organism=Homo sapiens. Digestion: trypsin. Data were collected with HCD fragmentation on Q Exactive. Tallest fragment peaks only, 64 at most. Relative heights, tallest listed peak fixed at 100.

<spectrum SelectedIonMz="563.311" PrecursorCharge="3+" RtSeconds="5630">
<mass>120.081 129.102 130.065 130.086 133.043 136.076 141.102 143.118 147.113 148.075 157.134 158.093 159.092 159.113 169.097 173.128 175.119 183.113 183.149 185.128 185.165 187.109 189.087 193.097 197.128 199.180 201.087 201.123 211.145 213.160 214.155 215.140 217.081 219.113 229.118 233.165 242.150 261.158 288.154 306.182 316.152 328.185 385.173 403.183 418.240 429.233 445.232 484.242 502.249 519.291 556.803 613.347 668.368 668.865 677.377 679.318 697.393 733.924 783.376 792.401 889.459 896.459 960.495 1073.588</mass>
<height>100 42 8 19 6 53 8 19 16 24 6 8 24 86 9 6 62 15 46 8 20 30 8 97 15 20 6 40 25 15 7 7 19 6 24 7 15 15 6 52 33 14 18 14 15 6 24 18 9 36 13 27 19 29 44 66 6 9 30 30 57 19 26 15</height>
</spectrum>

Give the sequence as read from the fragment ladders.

The precursor m/z of 563.311 at charge 3+ translates to a neutral mass of 1686.911 Da.

y fragments, read from the C-terminus, starting with one water and one proton (19.018):
y1 175.119: +156.101 = R
y ion 418.240: +243.121 = a gap that could be D + K, or R + S
y ion 519.291: +101.051 = T
y ion 679.318: +160.027 = C(+57.02)
y ion 792.401: +113.083 = L/I
y ion 889.459: +97.058 = P
y ion 960.495: +71.036 = A
y ion 1073.588: +113.093 = L/I
Spacing between the final y ion and MH+: 614.33 = a stretch that the mass alone does not identify

b ions in order from the N-terminus, measured from a proton (1.007):
b2 187.109: +186.102 = a gap that could be S + V
b3 288.154: +101.045 = T
b4 403.183: +115.029 = D
b5 502.249: +99.066 = V

From b 502.249, y 1073.588 and the neutral mass: 113.09 = L/I

The steps fix <gap 186.102>TDVLLAPLC(cam)T<gap 243.121>R, where a mass stands for residues that they leave open. L = Leu or Ile.

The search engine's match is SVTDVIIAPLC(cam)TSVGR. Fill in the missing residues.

Gap 186.102 -> SV (186.100)
Gap 243.121 -> SVG (243.122)
Total: 1686.897 Da calculated, 1686.911 Da from the precursor.

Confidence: 90%
Peaks accounted for:
Imm-C(cam) 133.043
y1-NH3 158.093
a2 159.113
b2-H2O 169.097
y1 175.119
b2 187.109
b3 288.154
int VTD 316.152
int DVI 328.185
b4-H2O 385.173
b4 403.183
y4 418.240
int TDVI 429.233
y8^2+ 445.232
b5-H2O 484.242
b5 502.249
y5 519.291
y6 679.318
y7 792.401
y8 889.459
y9 960.495
y10 1073.588